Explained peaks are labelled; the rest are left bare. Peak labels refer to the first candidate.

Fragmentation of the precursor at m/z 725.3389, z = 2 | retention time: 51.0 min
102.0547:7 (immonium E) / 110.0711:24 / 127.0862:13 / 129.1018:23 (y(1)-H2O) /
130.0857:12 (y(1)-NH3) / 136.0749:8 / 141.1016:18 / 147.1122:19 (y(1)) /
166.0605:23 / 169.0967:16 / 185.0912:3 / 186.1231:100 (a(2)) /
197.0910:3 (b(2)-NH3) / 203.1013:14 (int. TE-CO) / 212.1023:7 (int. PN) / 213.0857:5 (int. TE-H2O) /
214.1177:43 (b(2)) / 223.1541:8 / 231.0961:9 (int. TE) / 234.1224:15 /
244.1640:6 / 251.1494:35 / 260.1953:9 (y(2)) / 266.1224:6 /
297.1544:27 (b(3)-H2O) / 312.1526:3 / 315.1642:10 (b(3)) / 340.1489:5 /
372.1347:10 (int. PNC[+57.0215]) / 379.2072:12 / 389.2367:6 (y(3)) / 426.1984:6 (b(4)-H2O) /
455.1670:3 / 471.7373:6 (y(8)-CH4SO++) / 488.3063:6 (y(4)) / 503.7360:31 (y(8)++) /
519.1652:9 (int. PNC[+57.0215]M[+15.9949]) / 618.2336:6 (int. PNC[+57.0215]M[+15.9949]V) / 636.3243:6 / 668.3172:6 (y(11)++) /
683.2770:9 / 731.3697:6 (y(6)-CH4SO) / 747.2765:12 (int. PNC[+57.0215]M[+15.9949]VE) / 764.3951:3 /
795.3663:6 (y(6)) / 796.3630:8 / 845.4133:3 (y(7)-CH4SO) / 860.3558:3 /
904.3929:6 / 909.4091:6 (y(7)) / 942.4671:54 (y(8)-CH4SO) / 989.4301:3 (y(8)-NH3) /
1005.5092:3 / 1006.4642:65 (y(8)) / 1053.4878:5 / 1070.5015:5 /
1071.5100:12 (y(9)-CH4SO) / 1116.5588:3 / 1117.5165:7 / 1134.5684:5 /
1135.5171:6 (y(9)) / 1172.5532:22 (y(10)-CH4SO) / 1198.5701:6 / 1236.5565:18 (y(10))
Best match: NVTEPNC[+57.0215]M[+15.9949]VELK, probability 0.99
Mods: carbamidomethylation on C7 and oxidation on M8
Elemental formula: C59H100N16O22S2
Error: -0.5 ppm
Cleavages seen: 10 of 11
Observed mass: 1448.663 Da

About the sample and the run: The origin of the sample is Mytilus edulis. Recorded for this sample: material: digestive gland mitochondria; extract: phosphoprotein enrichment; treatment: hypoxia-reoxygenation (10 min anoxia, 15 min reoxygenation). Cleavage enzyme: trypsin. Note that the instrument was Q Exactive.